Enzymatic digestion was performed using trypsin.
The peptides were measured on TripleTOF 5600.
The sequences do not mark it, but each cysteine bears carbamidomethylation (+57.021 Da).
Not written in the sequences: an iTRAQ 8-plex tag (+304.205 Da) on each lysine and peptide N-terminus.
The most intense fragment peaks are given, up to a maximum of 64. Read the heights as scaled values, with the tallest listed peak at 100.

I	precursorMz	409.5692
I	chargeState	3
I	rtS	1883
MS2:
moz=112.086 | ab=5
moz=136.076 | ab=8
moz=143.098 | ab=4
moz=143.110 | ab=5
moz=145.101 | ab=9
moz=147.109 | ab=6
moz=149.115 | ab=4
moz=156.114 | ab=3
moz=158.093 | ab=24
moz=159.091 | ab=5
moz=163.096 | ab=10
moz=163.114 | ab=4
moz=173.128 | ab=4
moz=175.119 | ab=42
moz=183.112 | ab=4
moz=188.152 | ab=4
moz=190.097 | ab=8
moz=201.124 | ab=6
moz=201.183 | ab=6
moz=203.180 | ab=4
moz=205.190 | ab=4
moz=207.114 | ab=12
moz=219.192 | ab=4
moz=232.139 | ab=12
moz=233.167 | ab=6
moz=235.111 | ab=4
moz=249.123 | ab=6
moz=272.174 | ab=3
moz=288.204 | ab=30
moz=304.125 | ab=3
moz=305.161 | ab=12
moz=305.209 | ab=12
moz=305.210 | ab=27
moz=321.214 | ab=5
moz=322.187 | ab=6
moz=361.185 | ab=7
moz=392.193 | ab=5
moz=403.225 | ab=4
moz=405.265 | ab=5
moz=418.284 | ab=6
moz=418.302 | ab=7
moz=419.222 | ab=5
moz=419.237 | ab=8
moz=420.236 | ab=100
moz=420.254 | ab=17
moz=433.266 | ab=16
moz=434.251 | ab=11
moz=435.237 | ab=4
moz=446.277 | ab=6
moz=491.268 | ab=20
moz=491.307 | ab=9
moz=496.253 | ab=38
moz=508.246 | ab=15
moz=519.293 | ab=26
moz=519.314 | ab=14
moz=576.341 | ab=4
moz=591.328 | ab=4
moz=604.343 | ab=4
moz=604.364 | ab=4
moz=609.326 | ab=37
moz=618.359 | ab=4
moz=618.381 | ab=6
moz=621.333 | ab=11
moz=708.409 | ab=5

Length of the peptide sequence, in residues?
Its length is 8 residues.

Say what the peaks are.
175.119 (y1 +R), 322.187 (y2 +F), 496.253 (y4 +SS), 609.326 (y5 +L), 708.409 (y6 +V), 420.236 (b1 +D), 519.314 (b2 +V), 618.381 (b3 +V), 158.093 (y1-NH3), 305.161 (y2-NH3), 392.193 (y3-NH3), 591.328 (y5-H2O), 491.307 (a2), 173.128 (int. LS-CO), 183.112 (int. LS-H2O), 201.124 (int. LS), 112.086 (immonium R-NH3), 305.210 (intact tag)

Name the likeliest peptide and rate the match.
  DVVLSSFR [99%]

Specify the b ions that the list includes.
b1, b2 and b3.